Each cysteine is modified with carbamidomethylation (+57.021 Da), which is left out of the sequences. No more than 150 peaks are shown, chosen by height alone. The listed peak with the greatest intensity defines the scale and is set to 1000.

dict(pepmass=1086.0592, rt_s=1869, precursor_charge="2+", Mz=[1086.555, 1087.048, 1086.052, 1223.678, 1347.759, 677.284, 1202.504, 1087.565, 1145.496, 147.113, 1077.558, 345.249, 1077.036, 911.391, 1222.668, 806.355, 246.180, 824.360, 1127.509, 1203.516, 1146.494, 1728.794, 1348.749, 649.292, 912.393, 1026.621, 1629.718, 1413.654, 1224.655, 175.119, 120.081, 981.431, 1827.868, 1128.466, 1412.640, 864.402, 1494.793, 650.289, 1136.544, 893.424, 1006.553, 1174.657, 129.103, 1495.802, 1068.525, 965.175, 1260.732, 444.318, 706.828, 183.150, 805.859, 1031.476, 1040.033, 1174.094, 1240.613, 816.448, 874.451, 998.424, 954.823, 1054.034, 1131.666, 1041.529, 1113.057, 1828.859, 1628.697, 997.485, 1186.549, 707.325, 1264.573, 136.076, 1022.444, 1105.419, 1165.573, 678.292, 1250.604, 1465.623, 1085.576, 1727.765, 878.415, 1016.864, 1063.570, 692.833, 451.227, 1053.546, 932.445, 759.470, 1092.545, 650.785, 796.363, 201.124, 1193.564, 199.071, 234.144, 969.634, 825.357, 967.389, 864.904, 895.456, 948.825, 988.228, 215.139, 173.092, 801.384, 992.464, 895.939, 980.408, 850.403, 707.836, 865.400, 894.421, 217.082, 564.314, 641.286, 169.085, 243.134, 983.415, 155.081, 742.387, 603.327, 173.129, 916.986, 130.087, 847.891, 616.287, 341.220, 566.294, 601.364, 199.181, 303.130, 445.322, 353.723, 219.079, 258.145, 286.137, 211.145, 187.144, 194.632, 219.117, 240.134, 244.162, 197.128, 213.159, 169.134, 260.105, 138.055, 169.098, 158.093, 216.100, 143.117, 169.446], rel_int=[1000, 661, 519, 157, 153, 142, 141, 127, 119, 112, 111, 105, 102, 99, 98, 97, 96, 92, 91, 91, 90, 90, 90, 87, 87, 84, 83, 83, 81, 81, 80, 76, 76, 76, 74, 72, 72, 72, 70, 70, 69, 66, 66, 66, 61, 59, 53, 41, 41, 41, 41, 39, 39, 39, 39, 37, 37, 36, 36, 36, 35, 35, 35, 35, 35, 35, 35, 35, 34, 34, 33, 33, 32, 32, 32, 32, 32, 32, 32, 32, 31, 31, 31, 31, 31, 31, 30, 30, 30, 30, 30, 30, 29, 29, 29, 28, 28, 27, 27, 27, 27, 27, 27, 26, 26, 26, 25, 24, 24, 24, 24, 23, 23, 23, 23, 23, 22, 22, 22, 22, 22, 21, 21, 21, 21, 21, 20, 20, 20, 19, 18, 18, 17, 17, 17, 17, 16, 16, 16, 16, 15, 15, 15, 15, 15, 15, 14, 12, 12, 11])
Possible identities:
  (pyro)-QALEDHFSSFGPISEVVVVK 99%
Molecular formula: C100H151N23O31
Monoisotopic mass: 2170.0946 Da
Precursor error: +4.2 ppm
Intensity explained: 61%
Protein's organism: Homo sapiens
Order not shown by the fragments: Q1-D5, P12-I13, S14-E15
Peak labels: 147.113 [y1], 246.180 [y2], 345.249 [y3], 444.318 [y4], 759.470 [y7], 1026.621 [y10], 1260.732 [y12], 1347.759 [y13], 1494.793 [y14], 816.448 [y15 2+], 677.284 [b6], 824.360 [b7], 911.391 [b8], 998.424 [b9], 1145.496 [b10], 1202.504 [b11], 1412.640 [b13], 706.828 [b13 2+], 1628.697 [b15], 1727.765 [b16], 864.402 [b16 2+], 129.103 [y1-H2O], 130.087 [y1-NH3], 806.355 [b7-H2O], 980.408 [b9-H2O], 1128.466 [b10-NH3], 641.286 [b12-H2O 2+], 805.859 [b15-H2O 2+], 155.081 [a2], 649.292 [a6], 796.363 [a7], 1077.036 [precursor-H2O 2+], 1077.558 [precursor-NH3 2+], 1086.052 [precursor 2+], 173.129 [internal-IS-CO], 183.150 [internal-PI-CO], 199.071 [internal-SE-H2O], 201.124 [internal-IS], 211.145 [internal-PI], 215.139 [internal-LE-CO], 217.082 [internal-SE], 243.134 [internal-LE], 120.081 [imm(F)], 445.322 [y4 isotope], 678.292 [b6 isotope], 707.325 [b13 2+ isotope], 825.357 [b7 isotope], 864.904 [b16 2+ isotope], 865.400 [b16 2+ 2nd isotope], 912.393 [b8 isotope], 1086.555 [precursor 2+ isotope], 1087.048 [precursor 2+ 2nd isotope], 1146.494 [b10 isotope], 1203.516 [b11 isotope], 1413.654 [b13 isotope], 1495.802 [y14 isotope]

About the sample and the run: Organism of origin: Homo sapiens. Sample conditions: run type: fraction series; strain: HEK293; material: cells; fraction: 09. The spectra were recorded with HCD fragmentation.